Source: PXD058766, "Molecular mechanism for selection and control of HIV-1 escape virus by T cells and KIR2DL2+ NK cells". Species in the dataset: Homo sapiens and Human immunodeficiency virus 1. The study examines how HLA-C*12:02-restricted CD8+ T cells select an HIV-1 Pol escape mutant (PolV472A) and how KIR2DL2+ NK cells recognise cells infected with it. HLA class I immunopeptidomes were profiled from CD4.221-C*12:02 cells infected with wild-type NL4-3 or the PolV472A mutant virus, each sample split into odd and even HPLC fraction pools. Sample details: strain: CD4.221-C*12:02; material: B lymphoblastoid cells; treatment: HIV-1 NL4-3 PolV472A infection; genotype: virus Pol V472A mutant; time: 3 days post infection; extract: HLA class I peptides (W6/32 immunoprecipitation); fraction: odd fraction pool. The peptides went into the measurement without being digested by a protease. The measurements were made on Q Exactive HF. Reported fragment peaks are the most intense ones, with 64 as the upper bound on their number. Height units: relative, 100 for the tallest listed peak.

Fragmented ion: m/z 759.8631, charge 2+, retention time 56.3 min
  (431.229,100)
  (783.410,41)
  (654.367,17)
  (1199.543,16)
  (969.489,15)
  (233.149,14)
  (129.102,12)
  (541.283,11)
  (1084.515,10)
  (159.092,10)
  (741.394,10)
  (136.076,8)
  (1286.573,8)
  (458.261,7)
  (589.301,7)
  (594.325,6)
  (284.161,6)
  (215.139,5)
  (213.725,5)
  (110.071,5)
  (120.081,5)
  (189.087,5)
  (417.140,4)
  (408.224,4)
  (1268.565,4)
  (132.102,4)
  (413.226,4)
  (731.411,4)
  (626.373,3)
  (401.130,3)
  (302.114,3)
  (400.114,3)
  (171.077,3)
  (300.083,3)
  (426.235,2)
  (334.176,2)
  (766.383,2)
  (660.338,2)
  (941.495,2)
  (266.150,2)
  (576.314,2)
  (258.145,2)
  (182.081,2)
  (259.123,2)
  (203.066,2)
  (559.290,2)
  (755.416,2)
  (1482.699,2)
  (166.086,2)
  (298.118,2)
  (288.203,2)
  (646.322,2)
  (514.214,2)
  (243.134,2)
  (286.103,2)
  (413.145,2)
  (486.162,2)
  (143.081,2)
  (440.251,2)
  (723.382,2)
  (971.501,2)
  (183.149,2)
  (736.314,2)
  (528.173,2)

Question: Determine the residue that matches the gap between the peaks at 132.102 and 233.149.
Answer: The residue mass of threonine (T) is 101.048, which matches the gap of 101.047.

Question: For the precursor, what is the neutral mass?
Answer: The calculation (m/z − 1.00728) × 2 returns 1517.712 Da.

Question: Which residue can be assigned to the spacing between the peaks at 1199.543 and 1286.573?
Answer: Observed difference: 87.030. Matching residue: serine (S). Residue mass: 87.032.

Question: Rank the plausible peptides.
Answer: {"RQQQLEWDDSTL": "99%"}

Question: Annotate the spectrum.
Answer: 132.102 y1, 233.149 y2, 736.314 y6, 413.226 b3, 541.283 b4, 654.367 b5, 783.410 b6, 969.489 b7, 1084.515 b8, 1199.543 b9, 1286.573 b10, 215.139 y2-H2O, 766.383 b6-NH3, 1268.565 b10-H2O, 626.373 a5, 755.416 a6, 941.495 a7, 417.140 int(WDD), 159.092 Imm-W

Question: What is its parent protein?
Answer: Calsyntenin-1 (CLSTN1, O94985, Homo sapiens), residues 968 to 979.